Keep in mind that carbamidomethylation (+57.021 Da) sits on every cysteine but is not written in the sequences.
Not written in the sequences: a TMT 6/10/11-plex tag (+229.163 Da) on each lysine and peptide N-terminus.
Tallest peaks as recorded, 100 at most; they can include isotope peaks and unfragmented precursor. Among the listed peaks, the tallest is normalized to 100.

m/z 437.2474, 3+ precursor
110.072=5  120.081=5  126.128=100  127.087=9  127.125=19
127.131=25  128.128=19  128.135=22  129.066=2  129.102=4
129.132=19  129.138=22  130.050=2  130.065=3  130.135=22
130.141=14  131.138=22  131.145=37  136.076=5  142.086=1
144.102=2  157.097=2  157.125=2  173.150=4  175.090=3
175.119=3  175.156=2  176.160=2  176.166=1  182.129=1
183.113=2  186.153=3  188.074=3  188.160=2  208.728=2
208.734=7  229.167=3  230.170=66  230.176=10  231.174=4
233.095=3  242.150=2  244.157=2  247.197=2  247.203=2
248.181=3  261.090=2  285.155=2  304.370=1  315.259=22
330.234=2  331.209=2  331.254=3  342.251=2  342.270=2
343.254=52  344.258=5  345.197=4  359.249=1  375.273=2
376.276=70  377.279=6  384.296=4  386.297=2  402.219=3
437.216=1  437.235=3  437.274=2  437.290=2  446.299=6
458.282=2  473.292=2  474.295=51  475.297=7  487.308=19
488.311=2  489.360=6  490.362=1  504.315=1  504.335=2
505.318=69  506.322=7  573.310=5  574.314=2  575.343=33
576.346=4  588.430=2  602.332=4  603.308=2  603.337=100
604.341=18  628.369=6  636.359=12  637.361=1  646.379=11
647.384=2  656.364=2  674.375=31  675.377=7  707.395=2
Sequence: IMEAMEK [secure, 99%]
Elemental formula: C51[13C]8H102N10[15N]2O16S2
Monoisotopic mass: 1308.7187 Da
Precursor mass error: +1.3 ppm
Backbone bonds with an ion: 6 of 6
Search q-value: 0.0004
Order not fixed by the main ion series: none
Peak assignments:
* 376.276 = y1
* 505.318 = y2
* 636.359 = y3
* 707.395 = y4
* 343.254 = b1
* 474.295 = b2
* 603.337 = b3
* 674.375 = b4
* 359.249 = y1-NH3
* 487.308 = y2-H2O
* 244.157 = y2-H2O++
* 345.197 = y4-H2O++
* 656.364 = b4-H2O
* 315.259 = a1
* 446.299 = a2
* 575.343 = a3
* 646.379 = a4
* 233.095 = int. ME-CO
* 261.090 = int. ME
* 230.170 = cleaved tag
* 126.128 = reporter
* 127.125 = reporter
* 127.131 = reporter
* 128.128 = reporter
* 128.135 = reporter
* 129.132 = reporter
* 129.138 = reporter
* 130.135 = reporter
* 130.141 = reporter
* 131.138 = reporter
* 131.145 = reporter
* 231.174 = cleaved tag isotope
* 344.258 = b1 isotope
* 377.279 = y1 isotope
* 475.297 = b2 isotope
* 488.311 = y2-H2O isotope
* 506.322 = y2 isotope
* 576.346 = a3 isotope
* 604.341 = b3 isotope
* 637.361 = y3 isotope
* 647.384 = a4 isotope
* 675.377 = b4 isotope

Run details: The material is from Homo sapiens. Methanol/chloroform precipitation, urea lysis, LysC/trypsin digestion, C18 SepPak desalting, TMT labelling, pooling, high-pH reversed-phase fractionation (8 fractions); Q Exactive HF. Sample details: run type: fraction series; material: cells; fraction: 4. Peptides were generated by digestion with trypsin. Fragmentation was carried out by HCD, with Q Exactive HF as the instrument.